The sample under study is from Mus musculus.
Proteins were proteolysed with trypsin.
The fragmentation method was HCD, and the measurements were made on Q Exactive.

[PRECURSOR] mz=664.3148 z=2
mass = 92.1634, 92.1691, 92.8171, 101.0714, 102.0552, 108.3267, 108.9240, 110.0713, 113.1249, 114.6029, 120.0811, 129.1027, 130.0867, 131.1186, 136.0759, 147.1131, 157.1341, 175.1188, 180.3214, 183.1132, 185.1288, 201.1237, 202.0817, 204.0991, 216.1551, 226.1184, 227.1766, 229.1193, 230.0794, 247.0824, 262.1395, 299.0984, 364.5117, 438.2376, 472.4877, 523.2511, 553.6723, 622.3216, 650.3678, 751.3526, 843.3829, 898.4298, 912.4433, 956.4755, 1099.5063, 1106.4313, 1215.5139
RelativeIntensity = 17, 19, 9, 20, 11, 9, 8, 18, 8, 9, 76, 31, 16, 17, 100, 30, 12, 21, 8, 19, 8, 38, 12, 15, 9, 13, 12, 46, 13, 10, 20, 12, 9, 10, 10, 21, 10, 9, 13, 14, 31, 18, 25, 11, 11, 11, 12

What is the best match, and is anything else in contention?
LDSNFEVNFDK
Certainty: firm

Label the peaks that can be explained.
102.0552 (imm E), 120.0811 (imm F), 129.1027 (y1-H2O), 130.0867 (y1-NH3), 147.1131 (y1), 201.1237 (a2), 229.1193 (b2), 262.1395 (y2), 523.2511 (y4), 622.3216 (y5), 898.4298 (y7), 1099.5063 (y9)

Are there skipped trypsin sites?
No missed cleavages.

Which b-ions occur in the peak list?
b2.

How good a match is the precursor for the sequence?
The mass error is +4.4 ppm, as the calculated m/z is 664.3119.